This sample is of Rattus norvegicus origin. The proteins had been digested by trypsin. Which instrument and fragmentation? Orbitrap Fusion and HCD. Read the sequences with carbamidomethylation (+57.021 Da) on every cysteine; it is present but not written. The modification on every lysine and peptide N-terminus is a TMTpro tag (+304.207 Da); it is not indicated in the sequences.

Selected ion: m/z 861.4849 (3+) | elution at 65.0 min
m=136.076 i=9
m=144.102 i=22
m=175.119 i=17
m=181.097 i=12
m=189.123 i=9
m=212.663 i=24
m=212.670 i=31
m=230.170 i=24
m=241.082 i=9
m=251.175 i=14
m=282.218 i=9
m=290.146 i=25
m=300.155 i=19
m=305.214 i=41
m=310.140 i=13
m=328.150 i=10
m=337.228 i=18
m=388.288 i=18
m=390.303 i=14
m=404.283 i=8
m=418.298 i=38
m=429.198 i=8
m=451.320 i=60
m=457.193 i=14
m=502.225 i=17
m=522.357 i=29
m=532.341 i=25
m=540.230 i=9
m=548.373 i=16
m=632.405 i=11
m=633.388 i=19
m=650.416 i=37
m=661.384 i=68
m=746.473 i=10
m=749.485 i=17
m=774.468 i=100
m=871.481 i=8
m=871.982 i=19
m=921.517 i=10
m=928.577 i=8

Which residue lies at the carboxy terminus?
K, lysine.

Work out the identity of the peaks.
774.47 = b4; 661.38 = b3; 451.32 = y1; 305.21 = whole tag; 418.30 = b1; 650.42 = y3; 522.36 = y2; 532.34 = b2; 633.39 = a3; 749.49 = y4; 457.19 = int(PTEE); 390.30 = a1; 310.14 = int(PTE-H2O); 632.41 = y3-H2O; 328.15 = int(PTE); 746.47 = a4

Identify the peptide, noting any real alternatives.
INELPTEETEIM(ox)IVQAK
Reliability: 0.90